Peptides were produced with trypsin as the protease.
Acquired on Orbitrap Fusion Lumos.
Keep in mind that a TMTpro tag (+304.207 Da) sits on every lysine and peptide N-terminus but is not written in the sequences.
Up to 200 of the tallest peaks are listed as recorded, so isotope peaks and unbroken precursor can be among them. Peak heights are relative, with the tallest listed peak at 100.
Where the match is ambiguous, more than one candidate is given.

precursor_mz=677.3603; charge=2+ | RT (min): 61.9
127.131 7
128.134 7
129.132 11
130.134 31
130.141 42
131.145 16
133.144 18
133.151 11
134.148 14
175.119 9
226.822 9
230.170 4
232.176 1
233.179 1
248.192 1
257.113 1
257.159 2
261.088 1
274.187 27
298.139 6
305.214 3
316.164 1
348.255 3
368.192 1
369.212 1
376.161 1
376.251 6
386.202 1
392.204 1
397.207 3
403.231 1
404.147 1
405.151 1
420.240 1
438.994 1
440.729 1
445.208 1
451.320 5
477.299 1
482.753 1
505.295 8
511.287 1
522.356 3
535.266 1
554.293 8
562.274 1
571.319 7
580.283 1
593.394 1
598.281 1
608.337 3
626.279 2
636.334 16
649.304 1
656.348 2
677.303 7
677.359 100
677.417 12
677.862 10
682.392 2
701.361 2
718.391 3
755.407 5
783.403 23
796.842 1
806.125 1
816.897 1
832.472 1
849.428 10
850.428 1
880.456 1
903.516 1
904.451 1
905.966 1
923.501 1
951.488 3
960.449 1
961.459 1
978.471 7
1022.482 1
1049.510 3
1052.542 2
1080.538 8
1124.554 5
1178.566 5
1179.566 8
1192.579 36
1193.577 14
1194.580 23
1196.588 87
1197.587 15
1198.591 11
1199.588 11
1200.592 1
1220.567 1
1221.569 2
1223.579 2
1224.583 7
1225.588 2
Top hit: AEMFPAQ(+0.98)VR [almost certain]
Modifications: deamidation on Q7; Molecular formula: C54[13C]7H97N13[15N]2O17S; Calculated mass: 1352.7083 Da; Mass error: -1.7 ppm; Bond coverage: 8 of 8; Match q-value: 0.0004
Annotated peaks:
ion	m/z
prec++	677.359
tag reporter	130.141
tag reporter	130.134
y2	274.187
b4	783.403
tag reporter	133.144
b3	636.334
tag reporter	131.145
tag reporter	134.148
tag reporter	133.151
tag reporter	129.132
prec++ 13C	677.862
y7	849.428
y1	175.119
b2	505.295
y5-NH3	554.293
b7	1080.538
tag reporter	128.134
y5	571.319
y8	978.471
tag reporter	127.131
internal PAQ(+0.98)	298.139
b1	376.251
a4	755.407
b6	951.488
whole tag	305.214
y6	718.391
internal PAQ(+0.98)V	397.207
a1	348.255
a3	608.337
y2-NH3	257.159
y6-NH3	701.361
a7	1052.542
a6	923.501
a2	477.299
y3-NH3	386.202
y7 13C	850.428
y3	403.231
internal FPA	316.164
b5	880.456
internal FPAQ(+0.98)	445.208